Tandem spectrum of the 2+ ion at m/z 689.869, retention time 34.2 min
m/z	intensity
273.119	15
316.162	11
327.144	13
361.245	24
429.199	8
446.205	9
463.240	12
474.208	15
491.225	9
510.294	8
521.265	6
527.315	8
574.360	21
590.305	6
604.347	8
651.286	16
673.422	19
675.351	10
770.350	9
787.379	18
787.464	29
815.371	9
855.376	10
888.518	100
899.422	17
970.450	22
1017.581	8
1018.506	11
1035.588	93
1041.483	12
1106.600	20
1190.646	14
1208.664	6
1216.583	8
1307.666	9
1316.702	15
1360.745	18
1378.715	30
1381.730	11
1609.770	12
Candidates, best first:
1. GNTAFTNVNVLTK [99%]
Modifications: none; Theoretical neutral mass: 1377.7252 Da; Share of listed intensity explained: 56%; Backbone bonds with an ion: 8 of 12; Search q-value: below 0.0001; Precursor neutral mass: 1377.723 Da
Marked peaks:
y8	888.518
y9	1035.588
y7	787.464
y3	361.245
y5	574.360
y10	1106.600
y6	673.422
b8-H2O	787.379
b3	273.119
y11-NH3	1190.646
b10	1018.506
b5	491.225
y9-H2O	1017.581
y11 2+	604.347

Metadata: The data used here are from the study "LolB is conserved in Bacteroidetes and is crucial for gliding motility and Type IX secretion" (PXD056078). Organism(s): Flavobacterium johnsoniae. Proteolysis was carried out with trypsin. The instrument used was timsTOF Pro.